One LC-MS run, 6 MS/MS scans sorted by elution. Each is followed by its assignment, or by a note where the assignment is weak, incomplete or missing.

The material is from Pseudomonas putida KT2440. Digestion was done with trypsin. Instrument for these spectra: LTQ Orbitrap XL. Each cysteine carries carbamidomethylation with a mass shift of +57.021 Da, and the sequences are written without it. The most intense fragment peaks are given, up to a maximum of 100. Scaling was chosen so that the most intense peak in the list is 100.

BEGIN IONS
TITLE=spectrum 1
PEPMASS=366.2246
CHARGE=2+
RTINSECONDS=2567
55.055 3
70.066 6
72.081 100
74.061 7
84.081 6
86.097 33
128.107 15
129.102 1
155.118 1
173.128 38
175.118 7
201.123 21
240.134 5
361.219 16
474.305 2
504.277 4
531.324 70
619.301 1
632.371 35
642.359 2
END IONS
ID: VTGIVSR
ID confidence: 99%
Theoretical neutral mass: 730.4337 Da; Intensity explained: 89%; Protein: Phosphomethylpyrimidine synthase (thiC, Q88DA5); Measured neutral mass: 730.435 Da
Peaks accounted for:
72.081,Imm-V
74.061,Imm-T
86.097,Imm-L/I
173.128,a(2)
175.118,y(1)
201.123,b(2)
240.134,b(3)-H2O
361.219,y(3)
474.305,y(4)
531.324,y(5)
632.371,y(6)

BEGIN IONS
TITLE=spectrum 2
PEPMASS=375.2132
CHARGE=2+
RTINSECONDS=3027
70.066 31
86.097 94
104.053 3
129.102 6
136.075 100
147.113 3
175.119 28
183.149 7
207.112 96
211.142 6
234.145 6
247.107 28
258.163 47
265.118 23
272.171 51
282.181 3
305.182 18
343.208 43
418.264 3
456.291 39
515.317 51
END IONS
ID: AYPLASK
ID confidence: 99%
Theoretical neutral mass: 748.4119 Da; Intensity explained: 69%; Protein: Inosine-5'-monophosphate dehydrogenase (guaB, Q88P22); Measured neutral mass: 748.412 Da
Peaks accounted for:
70.066,Imm-P
86.097,Imm-L/I
129.102,y(1)-H2O
136.075,Imm-Y
147.113,y(1)
183.149,int. PL-CO
207.112,a(2)
211.142,int. PL
234.145,y(2)
258.163,y(5) 2+
282.181,int. PLA
305.182,y(3)
418.264,y(4)
515.317,y(5)

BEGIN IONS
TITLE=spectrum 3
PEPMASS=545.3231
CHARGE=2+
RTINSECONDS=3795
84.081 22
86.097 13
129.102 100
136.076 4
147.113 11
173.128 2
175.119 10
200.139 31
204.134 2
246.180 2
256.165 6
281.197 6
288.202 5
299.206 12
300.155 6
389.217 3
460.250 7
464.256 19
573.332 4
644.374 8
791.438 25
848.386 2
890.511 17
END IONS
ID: AKVFAIANQK
ID confidence: 99%
Theoretical neutral mass: 1088.6342 Da; Intensity explained: 84%; Protein: Uncharacterized protein PP_0002 (PP_0002, P0A149); Measured neutral mass: 1088.632 Da
Peaks accounted for:
84.081,Imm-K-NH3
86.097,Imm-L/I
129.102,y(1)-H2O
147.113,y(1)
200.139,b(2)
256.165,int. AIA
281.197,b(3)-H2O
299.206,b(3)
389.217,y(3)
460.250,y(4)
573.332,y(5)
644.374,y(6)
791.438,y(7)
890.511,y(8)

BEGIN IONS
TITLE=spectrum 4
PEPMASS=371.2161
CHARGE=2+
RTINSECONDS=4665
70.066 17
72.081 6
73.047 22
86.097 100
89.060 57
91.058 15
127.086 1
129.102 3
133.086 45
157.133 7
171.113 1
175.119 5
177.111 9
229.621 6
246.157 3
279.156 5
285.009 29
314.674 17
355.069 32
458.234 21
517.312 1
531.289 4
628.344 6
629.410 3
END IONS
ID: LPGLDAR
ID confidence: 20%
Next best: LPGDLAR, 15%; LGIDPAR, 10%; LGLDPAR, 10%
Measured neutral mass: 740.418 Da
Peaks accounted for, taking the likeliest candidate:
70.066,Imm-P
86.097,Imm-L/I
175.119,y(1)
246.157,y(2)
314.674,y(6) 2+
531.289,y(5)
628.344,y(6)

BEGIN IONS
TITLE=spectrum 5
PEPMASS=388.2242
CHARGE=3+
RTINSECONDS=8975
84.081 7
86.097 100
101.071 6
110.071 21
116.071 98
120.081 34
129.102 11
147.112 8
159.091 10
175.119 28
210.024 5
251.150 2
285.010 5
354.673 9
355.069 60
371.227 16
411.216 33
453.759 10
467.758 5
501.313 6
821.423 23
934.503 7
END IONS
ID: LHGRLEDLLP
ID confidence: 90%
Theoretical neutral mass: 1161.6506 Da; Intensity explained: 57%; Protein: Phosphate acyltransferase (plsX, Q88LL8); Measured neutral mass: 1161.651 Da
Peaks accounted for:
86.097,Imm-L/I
110.071,Imm-H
116.071,y(1)
251.150,b(2)
411.216,b(7) 2+
467.758,b(8) 2+
821.423,b(7)
934.503,b(8)

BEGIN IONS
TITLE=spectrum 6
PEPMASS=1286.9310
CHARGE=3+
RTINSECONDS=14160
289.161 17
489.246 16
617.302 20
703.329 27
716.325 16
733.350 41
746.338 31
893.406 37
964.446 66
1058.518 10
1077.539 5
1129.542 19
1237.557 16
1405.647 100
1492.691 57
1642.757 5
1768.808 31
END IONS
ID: [-17.0265]-QIAEQYPHLANGIEVTEDVFESPACIAFEQAENR
ID confidence: 90%
Theoretical neutral mass: 3857.7843 Da; Intensity explained: 85%; Protein: Ornithine carbamoyltransferase (arcB, A0A6S5EG10); Measured neutral mass: 3857.771 Da
Peaks accounted for:
289.161,y(2)
489.246,y(4)
617.302,y(5)
703.329,y(12) 2+
716.325,b(6)
746.338,y(6)
893.406,y(7)
964.446,y(8)
1077.539,y(9)
1237.557,y(10)
1405.647,y(12)
1492.691,y(13)
1768.808,y(15)